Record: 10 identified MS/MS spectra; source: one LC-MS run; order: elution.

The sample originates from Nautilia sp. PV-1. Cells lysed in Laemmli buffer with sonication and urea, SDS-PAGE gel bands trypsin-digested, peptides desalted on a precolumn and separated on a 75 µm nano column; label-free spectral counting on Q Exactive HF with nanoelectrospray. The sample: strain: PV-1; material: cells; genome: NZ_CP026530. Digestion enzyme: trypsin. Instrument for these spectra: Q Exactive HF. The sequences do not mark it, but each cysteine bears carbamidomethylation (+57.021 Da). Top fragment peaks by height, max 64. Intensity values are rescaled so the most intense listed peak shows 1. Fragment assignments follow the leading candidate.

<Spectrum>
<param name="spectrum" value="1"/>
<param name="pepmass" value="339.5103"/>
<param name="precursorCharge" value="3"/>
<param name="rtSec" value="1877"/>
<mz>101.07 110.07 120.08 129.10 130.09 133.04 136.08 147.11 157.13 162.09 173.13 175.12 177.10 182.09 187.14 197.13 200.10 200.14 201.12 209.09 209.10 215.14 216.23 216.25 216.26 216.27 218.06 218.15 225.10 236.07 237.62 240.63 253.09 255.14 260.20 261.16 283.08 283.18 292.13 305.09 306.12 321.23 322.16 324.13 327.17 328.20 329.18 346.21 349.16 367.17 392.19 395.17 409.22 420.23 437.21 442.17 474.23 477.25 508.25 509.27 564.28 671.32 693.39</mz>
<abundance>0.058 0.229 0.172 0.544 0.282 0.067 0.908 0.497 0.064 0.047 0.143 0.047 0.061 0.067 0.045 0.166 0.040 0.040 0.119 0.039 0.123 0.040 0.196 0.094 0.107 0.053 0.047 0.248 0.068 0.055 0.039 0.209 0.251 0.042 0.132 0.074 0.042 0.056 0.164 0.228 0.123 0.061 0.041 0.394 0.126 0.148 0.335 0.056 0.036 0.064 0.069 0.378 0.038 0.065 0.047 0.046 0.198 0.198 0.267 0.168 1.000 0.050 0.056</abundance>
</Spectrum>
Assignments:
- 147.11: y1
- 218.15: y2
- 346.21: y3
- 509.27: y4
- 255.14: y4^2
- 693.39: y6
- 324.13: b3
- 395.17: b4
- 508.25: b5
- 671.32: b6
- 129.10: y1-18
- 130.09: y1-17
- 200.14: y2-18
- 201.12: y2-17
- 328.20: y3-18
- 329.18: y3-17
- 306.12: b3-18
- 367.17: a4
- 200.10: int(QA)
- 209.10: int(HA)
- 225.10: int(DH-28)
- 253.09: int(DH)
- 292.13: int(YQ)
- 437.21: int(DHAL)
- 101.07: Q immonium
- 110.07: H immonium
- 136.08: Y immonium
Likeliest peptide: ADHALYQAK [99%]
Calculated mass: 1015.5087 Da
From protein: diguanylate cyclase (NAMH_0895, B9L9J0)

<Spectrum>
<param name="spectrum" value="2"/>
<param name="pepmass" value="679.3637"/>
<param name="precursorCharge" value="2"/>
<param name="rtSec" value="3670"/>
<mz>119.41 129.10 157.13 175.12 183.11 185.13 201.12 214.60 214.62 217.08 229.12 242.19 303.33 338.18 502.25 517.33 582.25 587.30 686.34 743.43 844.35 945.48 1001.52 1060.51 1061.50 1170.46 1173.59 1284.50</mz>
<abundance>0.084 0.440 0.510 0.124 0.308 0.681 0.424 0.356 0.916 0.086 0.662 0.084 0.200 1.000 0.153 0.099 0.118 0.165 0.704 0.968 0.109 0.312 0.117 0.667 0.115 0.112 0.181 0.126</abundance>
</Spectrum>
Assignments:
- 517.33: y4
- 743.43: y6
- 945.48: y8
- 1060.51: y9
- 1173.59: y10
- 587.30: y10^2
- 185.13: b2
- 129.10: y1-18
- 157.13: a2
Likeliest peptide: LALDSDPELKEK [90%]
Calculated mass: 1356.7137 Da
From protein: CoB--CoM heterodisulfide reductase subunit B (NAMH_1123, B9LA62)

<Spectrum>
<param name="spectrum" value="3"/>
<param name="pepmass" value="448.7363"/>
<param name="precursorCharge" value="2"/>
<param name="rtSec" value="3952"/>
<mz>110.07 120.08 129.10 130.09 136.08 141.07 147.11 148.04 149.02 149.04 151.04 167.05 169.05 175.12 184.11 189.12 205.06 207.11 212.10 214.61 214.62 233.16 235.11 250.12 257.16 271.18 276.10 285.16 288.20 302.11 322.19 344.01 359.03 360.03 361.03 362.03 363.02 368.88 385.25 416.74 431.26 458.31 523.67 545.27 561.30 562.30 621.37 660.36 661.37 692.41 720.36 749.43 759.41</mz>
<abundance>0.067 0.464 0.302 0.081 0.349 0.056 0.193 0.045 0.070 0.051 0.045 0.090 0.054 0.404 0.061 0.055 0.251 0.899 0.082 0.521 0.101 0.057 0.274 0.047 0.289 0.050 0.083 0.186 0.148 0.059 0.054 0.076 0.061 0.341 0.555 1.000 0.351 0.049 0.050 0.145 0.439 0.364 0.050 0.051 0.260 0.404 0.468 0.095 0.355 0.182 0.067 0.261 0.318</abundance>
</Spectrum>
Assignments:
- 175.12: y1
- 288.20: y2
- 458.31: y4
- 621.37: y5
- 692.41: y6
- 749.43: y7
- 205.06: b2
- 276.10: b3
- 271.18: y2-17
- 141.07: b2-64
- 212.10: b3-64
- 545.27: b6-64
- 416.74: precursor-64^2
- 136.08: Y immonium
Likeliest peptide: M[+15.9949]GAYGLIR [99%]
Calculated mass: 895.4586 Da
From protein: NADH-quinone oxidoreductase chain m (NAMH_1415, B9L619)

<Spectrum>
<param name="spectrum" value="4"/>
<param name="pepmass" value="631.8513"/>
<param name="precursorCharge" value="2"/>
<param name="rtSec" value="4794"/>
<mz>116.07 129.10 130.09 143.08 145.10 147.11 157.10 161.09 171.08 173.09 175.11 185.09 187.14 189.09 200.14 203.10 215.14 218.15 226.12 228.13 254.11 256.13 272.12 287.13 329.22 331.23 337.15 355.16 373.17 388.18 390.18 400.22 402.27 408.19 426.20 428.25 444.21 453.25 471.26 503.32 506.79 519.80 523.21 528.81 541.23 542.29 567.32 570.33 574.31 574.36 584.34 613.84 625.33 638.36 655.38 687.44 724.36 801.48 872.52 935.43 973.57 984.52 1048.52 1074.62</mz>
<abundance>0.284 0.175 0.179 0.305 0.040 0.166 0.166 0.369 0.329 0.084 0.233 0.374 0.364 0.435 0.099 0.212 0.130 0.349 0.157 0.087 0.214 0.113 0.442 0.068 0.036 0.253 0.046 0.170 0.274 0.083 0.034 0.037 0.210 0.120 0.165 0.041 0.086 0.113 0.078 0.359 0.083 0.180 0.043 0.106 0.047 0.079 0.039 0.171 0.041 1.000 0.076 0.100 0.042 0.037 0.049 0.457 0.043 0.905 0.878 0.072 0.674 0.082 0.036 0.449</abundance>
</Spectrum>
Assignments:
- 147.11: y1
- 218.15: y2
- 331.23: y3
- 402.27: y4
- 503.32: y5
- 574.36: y6
- 687.44: y7
- 801.48: y8
- 872.52: y9
- 973.57: y10
- 1074.62: y11
- 189.09: b2
- 129.10: y1-18
- 130.09: y1-17
- 200.14: y2-18
- 428.25: y9-17^2
- 528.81: y11-18^2
- 171.08: b2-18
- 272.12: b3-18
- 373.17: b4-18
- 444.21: b5-18
- 161.09: a2
- 145.10: int(TA-28)
- 173.09: int(TA)
- 175.11: int(TT-28)
- 185.09: int(TT-18)
- 203.10: int(TT)
- 228.13: int(NI)
- 287.13: int(TAN)
- 388.18: int(TTAN)
- 400.22: int(TANI)
Likeliest peptide: STTTANIATALAK [99%]
Calculated mass: 1261.6878 Da
From protein: Septum site-determining protein MinD (minD, B9LA89)

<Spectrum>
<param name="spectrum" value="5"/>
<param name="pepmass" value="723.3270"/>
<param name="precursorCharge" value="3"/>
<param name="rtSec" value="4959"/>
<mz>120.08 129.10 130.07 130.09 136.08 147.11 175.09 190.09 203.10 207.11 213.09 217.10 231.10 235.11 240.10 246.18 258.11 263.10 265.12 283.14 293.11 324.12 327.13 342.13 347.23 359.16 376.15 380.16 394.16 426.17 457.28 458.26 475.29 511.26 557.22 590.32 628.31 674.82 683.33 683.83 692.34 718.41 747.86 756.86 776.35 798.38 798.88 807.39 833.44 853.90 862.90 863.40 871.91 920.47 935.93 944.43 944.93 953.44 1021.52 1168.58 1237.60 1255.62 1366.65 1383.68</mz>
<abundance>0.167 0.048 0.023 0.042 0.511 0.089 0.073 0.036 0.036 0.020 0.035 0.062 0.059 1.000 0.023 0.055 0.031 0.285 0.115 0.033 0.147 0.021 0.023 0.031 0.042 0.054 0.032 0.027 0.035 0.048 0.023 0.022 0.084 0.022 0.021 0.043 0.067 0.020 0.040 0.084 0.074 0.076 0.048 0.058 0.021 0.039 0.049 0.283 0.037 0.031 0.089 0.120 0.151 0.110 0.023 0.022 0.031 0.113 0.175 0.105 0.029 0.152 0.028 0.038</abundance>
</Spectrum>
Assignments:
- 147.11: y1
- 246.18: y2
- 347.23: y3
- 475.29: y4
- 590.32: y5
- 718.41: y6
- 833.44: y7
- 920.47: y8
- 1021.52: y9
- 511.26: y9^2
- 1168.58: y10
- 1255.62: y11
- 628.31: y11^2
- 1383.68: y12
- 692.34: y12^2
- 756.86: y13^2
- 807.39: y14^2
- 871.91: y15^2
- 953.44: y16^2
- 263.10: b2
- 426.17: b3
- 129.10: y1-18
- 130.09: y1-17
- 457.28: y4-18
- 458.26: y4-17
- 1237.60: y11-18
- 1366.65: y12-17
- 683.33: y12-18^2
- 683.83: y12-17^2
- 747.86: y13-18^2
- 798.38: y14-18^2
- 798.88: y14-17^2
- 862.90: y15-18^2
- 944.43: y16-18^2
- 944.93: y16-17^2
- 235.11: a2
- 203.10: int(ET-28)
- 213.09: int(ET-18)
- 231.10: int(ET)
- 240.10: int(EQ-18)
- 258.11: int(EQ)
- 265.12: int(YE-28)
- 293.11: int(YE)
- 359.16: int(TEQ)
- 376.15: int(YET-18)
- 394.16: int(YET)
- 120.08: F immonium
- 136.08: Y immonium
- 863.40: y15-18^2+i
Likeliest peptide: DFYETEQSFTSDKDQTVK [99%]
Calculated mass: 2166.9593 Da
From protein: Isocitrate dehydrogenase [NADP] (NAMH_1235, B9L5J0)

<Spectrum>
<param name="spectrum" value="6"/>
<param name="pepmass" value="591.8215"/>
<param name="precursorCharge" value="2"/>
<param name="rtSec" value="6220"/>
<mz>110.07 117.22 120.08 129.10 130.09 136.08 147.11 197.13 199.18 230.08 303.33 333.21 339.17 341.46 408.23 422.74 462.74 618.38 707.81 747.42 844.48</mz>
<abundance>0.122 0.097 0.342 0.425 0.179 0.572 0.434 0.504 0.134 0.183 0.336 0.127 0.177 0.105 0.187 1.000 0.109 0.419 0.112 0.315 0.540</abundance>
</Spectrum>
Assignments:
- 147.11: y1
- 333.21: y3
- 618.38: y6
- 747.42: y7
- 844.48: y8
- 422.74: y8^2
- 339.17: b3
- 129.10: y1-18
- 130.09: y1-17
- 197.13: a2
Likeliest peptide: [-17.0265]-QINPEATISVK [99%]
Calculated mass: 1181.6292 Da
From protein: glutamate synthase (NADPH) (NAMH_1569, B9L6G9)

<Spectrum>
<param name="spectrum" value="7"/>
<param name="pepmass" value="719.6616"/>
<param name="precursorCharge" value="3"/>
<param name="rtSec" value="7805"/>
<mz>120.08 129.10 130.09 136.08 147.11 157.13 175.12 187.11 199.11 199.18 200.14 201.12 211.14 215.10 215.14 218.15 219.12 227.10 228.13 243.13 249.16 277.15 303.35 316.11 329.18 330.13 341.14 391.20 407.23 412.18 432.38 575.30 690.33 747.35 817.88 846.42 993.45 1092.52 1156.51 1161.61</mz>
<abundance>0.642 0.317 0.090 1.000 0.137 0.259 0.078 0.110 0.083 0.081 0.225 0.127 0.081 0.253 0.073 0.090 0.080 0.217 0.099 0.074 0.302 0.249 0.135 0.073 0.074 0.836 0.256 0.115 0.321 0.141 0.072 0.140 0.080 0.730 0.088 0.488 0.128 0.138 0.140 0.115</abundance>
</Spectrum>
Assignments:
- 147.11: y1
- 218.15: y2
- 575.30: y5
- 690.33: y6
- 747.35: y7
- 846.42: y8
- 993.45: y9
- 1156.51: y10
- 215.10: b2
- 330.13: b3
- 129.10: y1-18
- 130.09: y1-17
- 200.14: y2-18
- 201.12: y2-17
- 329.18: y3-18
- 1092.52: y10-64
- 187.11: a2
- 199.11: int(PE-28)
- 211.14: int(LP)
- 227.10: int(PE)
- 316.11: int(DEA)
- 341.14: int(PEN)
- 412.18: int(PENA)
- 120.08: F immonium
- 136.08: Y immonium
Likeliest peptide: VDDLPENAFYM[+15.9949]VGDLDEAK [99%]
Calculated mass: 2155.9620 Da
From protein: ATP synthase subunit beta (atpD, B9L7Y7)

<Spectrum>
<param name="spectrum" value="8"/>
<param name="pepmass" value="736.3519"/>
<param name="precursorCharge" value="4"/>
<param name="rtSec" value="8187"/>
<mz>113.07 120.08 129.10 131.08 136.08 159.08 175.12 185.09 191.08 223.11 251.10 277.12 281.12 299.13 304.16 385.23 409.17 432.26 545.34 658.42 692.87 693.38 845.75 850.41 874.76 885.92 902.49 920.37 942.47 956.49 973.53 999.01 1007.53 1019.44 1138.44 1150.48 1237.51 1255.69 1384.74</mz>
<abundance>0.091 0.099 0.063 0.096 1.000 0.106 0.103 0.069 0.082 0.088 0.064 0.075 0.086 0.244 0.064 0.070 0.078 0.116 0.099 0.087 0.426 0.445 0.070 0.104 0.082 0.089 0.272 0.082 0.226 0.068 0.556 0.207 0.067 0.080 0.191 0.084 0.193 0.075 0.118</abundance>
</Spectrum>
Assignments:
- 175.12: y1
- 304.16: y2
- 432.26: y3
- 545.34: y4
- 658.42: y5
- 902.49: y7
- 973.53: y8
- 1384.74: y12
- 692.87: y12^2
- 159.08: b2
- 409.17: b4
- 385.23: y6-18^2
- 956.49: y8-17
- 920.37: b16-17^2
- 131.08: a2
- 185.09: int(PS)
- 223.11: int(YS-28)
- 251.10: int(YS)
- 281.12: int(PSN-18)
- 299.13: int(PSN)
- 120.08: F immonium
- 136.08: Y immonium
- 693.38: y12^2+i
Likeliest peptide: GTYSMVFDHYEEVPSNIADEIIKER [90%]
Calculated mass: 2941.3804 Da
From protein: Elongation factor G (fusA, B9L7K0)

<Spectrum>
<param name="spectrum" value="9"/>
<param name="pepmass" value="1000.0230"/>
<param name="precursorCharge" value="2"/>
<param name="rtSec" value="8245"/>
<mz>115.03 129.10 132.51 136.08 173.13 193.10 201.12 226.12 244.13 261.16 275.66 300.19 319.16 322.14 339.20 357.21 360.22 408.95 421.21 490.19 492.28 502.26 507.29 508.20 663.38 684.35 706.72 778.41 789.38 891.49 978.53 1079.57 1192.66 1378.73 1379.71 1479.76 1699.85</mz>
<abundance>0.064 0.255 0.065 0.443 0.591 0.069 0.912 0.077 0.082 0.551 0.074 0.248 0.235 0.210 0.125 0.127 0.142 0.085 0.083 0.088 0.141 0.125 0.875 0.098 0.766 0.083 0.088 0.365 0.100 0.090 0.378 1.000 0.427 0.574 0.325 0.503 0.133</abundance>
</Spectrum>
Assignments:
- 261.16: y2
- 360.22: y3
- 507.29: y4
- 663.38: y6
- 778.41: y7
- 891.49: y8
- 978.53: y9
- 1079.57: y10
- 1192.66: y11
- 1378.73: y13
- 1479.76: y14
- 1699.85: y16
- 201.12: b2
- 300.19: b3
- 357.21: b4
- 129.10: y1-18
- 244.13: y2-17
- 339.20: b4-18
- 502.26: b5-18
- 789.38: b8-18
- 173.13: a2
- 322.14: int(GYT)
- 421.21: int(VGYT)
- 136.08: Y immonium
Likeliest peptide: SLVGYTGEITSIDGVFVNK [99%]
Calculated mass: 1998.0310 Da
From protein: Acetylglutamate kinase (argB, B9L987)

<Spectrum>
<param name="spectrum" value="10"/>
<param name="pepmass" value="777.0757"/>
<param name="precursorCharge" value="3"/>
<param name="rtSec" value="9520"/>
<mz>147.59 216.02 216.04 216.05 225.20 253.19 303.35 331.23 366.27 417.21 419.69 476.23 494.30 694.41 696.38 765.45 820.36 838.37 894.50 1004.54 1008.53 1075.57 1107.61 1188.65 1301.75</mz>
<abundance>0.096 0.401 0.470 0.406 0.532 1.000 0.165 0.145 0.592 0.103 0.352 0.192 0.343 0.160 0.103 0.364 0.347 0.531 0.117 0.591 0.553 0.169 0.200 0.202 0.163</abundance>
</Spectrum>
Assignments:
- 331.23: y3
- 494.30: y4
- 694.41: y6
- 765.45: y7
- 894.50: y8
- 1008.53: y9
- 1107.61: y10
- 838.37: b9
- 820.36: b9-18
Likeliest peptide: M[+15.9949]TVGFSGAALASLVNEASIYALK [90%]
Calculated mass: 2328.2035 Da
From protein: ATPase EC ATP-dependent Zn protease (NAMH_0872, B9L9G7)